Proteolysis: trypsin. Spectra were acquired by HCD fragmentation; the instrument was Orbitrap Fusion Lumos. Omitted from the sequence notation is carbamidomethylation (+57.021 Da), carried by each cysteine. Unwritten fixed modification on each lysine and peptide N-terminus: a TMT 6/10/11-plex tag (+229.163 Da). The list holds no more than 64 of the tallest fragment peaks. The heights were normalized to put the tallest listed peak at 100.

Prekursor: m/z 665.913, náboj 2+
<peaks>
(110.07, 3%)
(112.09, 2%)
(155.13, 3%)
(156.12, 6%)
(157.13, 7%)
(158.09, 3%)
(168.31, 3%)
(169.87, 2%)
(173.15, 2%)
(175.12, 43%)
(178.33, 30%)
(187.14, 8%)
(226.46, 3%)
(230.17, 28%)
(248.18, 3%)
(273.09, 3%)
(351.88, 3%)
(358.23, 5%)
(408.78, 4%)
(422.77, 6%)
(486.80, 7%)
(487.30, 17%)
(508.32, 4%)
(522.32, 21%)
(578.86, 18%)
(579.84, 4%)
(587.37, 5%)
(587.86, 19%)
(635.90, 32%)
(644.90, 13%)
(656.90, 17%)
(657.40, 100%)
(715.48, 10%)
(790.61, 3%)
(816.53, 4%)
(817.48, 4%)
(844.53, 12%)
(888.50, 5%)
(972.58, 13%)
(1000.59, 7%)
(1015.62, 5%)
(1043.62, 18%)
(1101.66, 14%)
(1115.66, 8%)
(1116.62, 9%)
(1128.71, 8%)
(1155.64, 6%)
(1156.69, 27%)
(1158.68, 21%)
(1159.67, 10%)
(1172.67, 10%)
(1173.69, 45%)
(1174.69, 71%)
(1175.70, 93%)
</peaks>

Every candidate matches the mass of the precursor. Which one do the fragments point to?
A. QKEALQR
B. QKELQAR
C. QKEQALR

C: QKEQALR. The number of matched b and y ions is 7 for A, 7 for B and 11 for C.

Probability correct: 95%
Assignments: 112.09 is imm R-NH3, 158.09 is y1-NH3, 175.12 is y1, 230.17 is cleaved tag, 358.23 is b1, 486.80 is b4++, 487.30 is y4, 522.32 is b5++, 578.86 is b6++, 656.90 is precursor-H2O++, 657.40 is precursor-NH3++, 715.48 is b2, 816.53 is a3, 844.53 is b3, 972.58 is b4, 1043.62 is b5, 1128.71 is a6, 1156.69 is b6